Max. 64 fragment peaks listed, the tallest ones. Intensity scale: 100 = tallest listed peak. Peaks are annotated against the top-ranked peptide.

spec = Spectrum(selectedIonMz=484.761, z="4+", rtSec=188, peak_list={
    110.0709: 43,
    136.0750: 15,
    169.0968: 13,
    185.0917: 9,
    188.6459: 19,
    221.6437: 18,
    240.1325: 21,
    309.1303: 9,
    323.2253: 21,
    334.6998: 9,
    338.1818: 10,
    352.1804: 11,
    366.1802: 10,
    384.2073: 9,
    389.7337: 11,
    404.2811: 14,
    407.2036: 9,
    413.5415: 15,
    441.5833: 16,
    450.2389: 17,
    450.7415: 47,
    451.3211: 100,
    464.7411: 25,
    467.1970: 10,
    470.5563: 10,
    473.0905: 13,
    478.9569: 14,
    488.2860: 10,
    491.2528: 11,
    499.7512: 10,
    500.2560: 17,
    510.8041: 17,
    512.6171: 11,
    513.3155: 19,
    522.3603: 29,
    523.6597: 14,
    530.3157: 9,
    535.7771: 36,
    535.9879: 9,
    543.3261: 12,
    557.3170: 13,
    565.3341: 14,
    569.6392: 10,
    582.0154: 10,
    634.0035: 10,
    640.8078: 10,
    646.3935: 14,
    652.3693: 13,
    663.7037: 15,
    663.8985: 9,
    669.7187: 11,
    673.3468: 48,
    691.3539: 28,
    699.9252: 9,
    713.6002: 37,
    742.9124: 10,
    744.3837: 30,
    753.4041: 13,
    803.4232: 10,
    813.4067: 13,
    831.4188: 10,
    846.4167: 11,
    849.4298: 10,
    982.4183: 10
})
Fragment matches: y1 +K[+304.2071] (451.3211), y2 +A (522.3603), b1 +[+304.2071]-V (404.2811), b4 +N[-17.0265]GD (673.3468), b5 +A (744.3837), b6 +S (831.4188), b6-H2O (813.4067), a6 (803.4232), internal PAA (240.1325)
Putative peptide: [+304.2071]-VN[-17.0265]GDASPAAAESGAK[+304.2071]
Conf.: possible

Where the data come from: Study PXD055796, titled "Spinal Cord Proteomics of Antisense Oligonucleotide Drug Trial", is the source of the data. Derived from Homo sapiens. Peptides were generated by digestion with trypsin. Which instrument and fragmentation? Orbitrap Astral and HCD.